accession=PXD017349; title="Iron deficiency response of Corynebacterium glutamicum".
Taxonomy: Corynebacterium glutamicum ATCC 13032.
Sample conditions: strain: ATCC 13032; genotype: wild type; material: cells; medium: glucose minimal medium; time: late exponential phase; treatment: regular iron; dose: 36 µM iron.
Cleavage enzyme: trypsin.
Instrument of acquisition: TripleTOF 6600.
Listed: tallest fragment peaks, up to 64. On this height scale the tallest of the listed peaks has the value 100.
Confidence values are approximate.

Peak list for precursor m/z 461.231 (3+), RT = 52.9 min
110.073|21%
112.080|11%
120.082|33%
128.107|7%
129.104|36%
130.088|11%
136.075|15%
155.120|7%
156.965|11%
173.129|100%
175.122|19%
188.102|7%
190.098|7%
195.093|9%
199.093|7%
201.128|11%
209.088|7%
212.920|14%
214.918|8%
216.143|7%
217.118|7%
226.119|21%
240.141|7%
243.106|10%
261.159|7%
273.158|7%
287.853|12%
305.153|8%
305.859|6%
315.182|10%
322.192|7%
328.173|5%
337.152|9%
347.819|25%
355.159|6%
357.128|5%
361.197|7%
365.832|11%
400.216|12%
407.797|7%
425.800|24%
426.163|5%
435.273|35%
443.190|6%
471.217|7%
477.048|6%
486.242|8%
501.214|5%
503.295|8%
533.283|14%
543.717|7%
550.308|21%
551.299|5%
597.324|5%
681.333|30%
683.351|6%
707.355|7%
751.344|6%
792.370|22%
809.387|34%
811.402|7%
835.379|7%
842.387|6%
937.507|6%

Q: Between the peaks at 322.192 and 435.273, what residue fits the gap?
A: The spacing comes out at 113.081. That corresponds to leucine or isoleucine (L/I), residue mass 113.084.

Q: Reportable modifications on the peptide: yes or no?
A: None to report.

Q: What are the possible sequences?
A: SLEDKQMDLFR
Certainty: 99%

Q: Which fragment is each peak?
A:
F immonium: 120.082
a2: 173.129
y1: 175.122
b2: 201.128
y2: 322.192
y3: 435.273
y4-NH3: 533.283
y4: 550.308
b6-H2O: 683.351
y7: 937.507

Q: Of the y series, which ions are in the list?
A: y1, y2, y3, y4 and y7.